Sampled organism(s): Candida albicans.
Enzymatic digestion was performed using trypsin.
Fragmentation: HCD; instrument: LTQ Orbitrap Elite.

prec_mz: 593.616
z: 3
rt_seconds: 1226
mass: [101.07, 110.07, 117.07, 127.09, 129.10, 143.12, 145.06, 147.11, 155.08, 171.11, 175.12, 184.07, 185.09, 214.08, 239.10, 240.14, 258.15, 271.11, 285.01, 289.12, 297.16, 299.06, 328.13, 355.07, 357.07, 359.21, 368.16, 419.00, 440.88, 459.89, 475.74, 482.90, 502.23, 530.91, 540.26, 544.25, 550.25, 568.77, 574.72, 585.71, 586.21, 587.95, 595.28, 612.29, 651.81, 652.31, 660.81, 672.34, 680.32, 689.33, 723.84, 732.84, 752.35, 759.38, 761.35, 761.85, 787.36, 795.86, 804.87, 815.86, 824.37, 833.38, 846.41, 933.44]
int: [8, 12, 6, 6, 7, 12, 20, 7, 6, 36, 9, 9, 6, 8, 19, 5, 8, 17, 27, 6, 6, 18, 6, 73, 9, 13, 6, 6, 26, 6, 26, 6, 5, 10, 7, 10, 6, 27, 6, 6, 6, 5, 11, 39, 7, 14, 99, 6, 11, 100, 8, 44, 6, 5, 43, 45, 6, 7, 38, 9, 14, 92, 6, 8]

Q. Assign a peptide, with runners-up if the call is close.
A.
#1 LGSGSGPSGESSSSSRPSR, very strong, 99%

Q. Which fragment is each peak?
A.
y14(2+): 689.33
y13(2+): 660.81
y18(2+): 833.38
y16(2+)+i: 761.85
y15(2+): 732.84
y16(2+): 761.35
y12(2+): 612.29
y17(2+): 804.87
b2: 171.11
y11(2+): 568.77
y9(2+): 475.74
internal-GS: 145.06
y18-18(2+): 824.37
y13-17(2+): 652.31
y3: 359.21
a2: 143.12
y14-18(2+): 680.32
y1: 175.12
y9-17: 933.44
y15-18(2+): 723.84
b3: 258.15
y10(2+): 540.26
y13-18(2+): 651.81
y17-18(2+): 795.86
internal-PS: 185.09
b4-18: 297.16
internal-GS-28: 117.07
internal-GSGS: 289.12
internal-GP-28: 127.09
internal-GP: 155.08
y6-17: 672.34
y8-17: 846.41
y16-18(2+): 752.35
b3-18: 240.14
precursor-17(3+): 587.95
y7-17: 759.38

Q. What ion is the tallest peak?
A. The peak at m/z 689.33 is assigned to y14(2+), which represents the last 14 residues (GPSGESSSSSRPSR), charge 2+.